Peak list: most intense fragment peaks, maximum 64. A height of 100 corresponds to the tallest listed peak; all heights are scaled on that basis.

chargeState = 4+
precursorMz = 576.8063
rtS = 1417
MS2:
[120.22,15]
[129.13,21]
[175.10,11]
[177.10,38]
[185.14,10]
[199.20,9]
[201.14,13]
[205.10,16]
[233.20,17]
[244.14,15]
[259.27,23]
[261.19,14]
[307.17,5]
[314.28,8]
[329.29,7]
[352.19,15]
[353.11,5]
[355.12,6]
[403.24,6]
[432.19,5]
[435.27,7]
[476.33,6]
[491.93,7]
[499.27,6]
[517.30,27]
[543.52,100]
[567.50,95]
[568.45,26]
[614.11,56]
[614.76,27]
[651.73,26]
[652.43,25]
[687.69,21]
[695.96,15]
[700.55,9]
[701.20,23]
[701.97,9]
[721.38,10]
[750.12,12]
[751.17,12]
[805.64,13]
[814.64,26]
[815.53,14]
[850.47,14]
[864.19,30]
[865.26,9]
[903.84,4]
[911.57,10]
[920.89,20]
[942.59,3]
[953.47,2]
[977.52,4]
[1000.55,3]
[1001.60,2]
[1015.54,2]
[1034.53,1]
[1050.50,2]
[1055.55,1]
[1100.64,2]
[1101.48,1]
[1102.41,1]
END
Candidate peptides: {"GFFLLVEGGRIDHGHHEGKAK": "99%"}
Modified residues: none
Chemical formula: C104H158N32O28
Theoretical neutral mass: 2303.1923 Da
Precursor mass error: +1.6 ppm
Matched intensity: 48%
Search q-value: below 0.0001
Measured neutral mass: 2303.196 Da
Residues the ladder does not order: G1-F2, E7-R10, I11-D12, H13-E17, G18-K21
Annotated peaks: y4 at 403.24 | y9 at 1000.55 | y11 2+ at 614.76 | y15 2+ at 814.64 | y15 3+ at 543.52 | y16 2+ at 864.19 | y17 2+ at 920.89 | y17 3+ at 614.11 | y18 2+ at 977.52 | y19 2+ at 1050.50 | b2 at 205.10 | b3 at 352.19 | y1-H2O at 129.13 | y2-NH3 at 201.14 | y3-NH3 at 329.29 | y15-H2O 2+ at 805.64 | y17-H2O 2+ at 911.57 | b17-H2O 2+ at 942.59 | a2 at 177.10 | y13 2+ or b13 2+ at 721.38 | y14 2+ or b14 2+ at 750.12 | imm. F at 120.22 | b3 13C at 353.11 | y9 13C at 1001.60

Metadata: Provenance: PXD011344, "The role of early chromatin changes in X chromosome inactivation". The sample under study is from Mus musculus. Recorded for this sample: strain: TX1072 female embryonic stem cell line or derived clone; material: embryonic stem cell nuclear extract; extract: anti-FLAG immunoprecipitation, on-bead digest. Proteolysis: trypsin. Run on Orbitrap Fusion, fragmented with HCD. MS2 resolution: low (0.5 m/z tolerance).